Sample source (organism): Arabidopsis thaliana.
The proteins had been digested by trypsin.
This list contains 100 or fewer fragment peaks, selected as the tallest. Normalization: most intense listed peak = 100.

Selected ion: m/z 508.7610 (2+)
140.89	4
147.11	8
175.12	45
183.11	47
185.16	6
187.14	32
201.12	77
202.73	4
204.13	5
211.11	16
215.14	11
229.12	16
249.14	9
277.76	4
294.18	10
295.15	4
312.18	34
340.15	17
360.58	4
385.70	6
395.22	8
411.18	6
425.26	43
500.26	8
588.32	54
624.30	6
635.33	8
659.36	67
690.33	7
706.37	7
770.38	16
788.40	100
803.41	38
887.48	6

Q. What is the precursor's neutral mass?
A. 1015.507 Da, from (m/z − 1.00728) × 2.

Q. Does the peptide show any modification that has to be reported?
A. No modifications to list.

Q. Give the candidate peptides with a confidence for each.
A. EVEAYIHR
P(correct): 0.99

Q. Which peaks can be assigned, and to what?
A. y6 at 788.40 | a2 at 201.12 | y5 at 659.36 | y4 at 588.32 | y1 at 175.12 | y3 at 425.26 | y2 at 312.18 | b3-H2O at 340.15 | b2-H2O at 211.11 | b2 at 229.12 | y6-H2O at 770.38 | y7 at 887.48 | y6-H2O^2 at 385.70 | b4-H2O at 411.18 | y2-NH3 at 295.15

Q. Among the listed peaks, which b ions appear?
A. b2.

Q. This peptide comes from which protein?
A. DEAD-box ATP-dependent RNA helicase 7 (RH7, Q39189), residues 426 to 433 (other genes whose proteins hold it: 2).

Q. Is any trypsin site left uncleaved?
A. No site was missed.

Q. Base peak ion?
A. What appears at m/z 788.40 is y6, namely the last 6 residues (EAYIHR), charge 1+.